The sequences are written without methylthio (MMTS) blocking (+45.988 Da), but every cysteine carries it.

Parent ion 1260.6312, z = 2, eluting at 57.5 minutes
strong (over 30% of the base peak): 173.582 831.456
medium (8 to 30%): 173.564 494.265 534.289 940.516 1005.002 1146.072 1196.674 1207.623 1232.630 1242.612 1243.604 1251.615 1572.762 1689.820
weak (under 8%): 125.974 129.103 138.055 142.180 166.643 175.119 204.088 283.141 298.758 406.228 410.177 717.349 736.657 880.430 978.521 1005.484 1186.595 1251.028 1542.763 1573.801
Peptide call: KTPQGPPEIYSDTQFPSLQSTAK
Match probability: 0.90
Close rivals: none
Formula: C112H174N28O38
Monoisotopic mass: 2519.2544 Da
Precursor error: -2.6 ppm
Bonds covered: 8 of 22
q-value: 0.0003
Organism: Mus musculus
Precursor neutral mass: 2519.248 Da
Order not fixed by the main ion series: K1-T2, P3-G5, P6-I9, Y10-D12, T13-Q14, P16-L18, S20-K23
Peak annotations:
mz,ion
406.228,y4
534.289,y5
831.456,y8
978.521,y9
1207.623,y11
1572.762,y14
1005.002,y18++
1146.072,y21++
1542.763,b14
1689.820,b15
129.103,y1-H2O
494.265,b5-H2O
1251.615,p-H2O++
283.141,int PQG

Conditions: Source organism: Mus musculus. Experimental condition: material: lacrimal gland; strain: BALB/c; health: healthy control; time: 38 weeks of age; extract: urea lysate, S-Trap tryptic digest. Proteolytic enzyme: trypsin. For these measurements the instrument was Orbitrap Fusion ETD and fragmentation was done by HCD.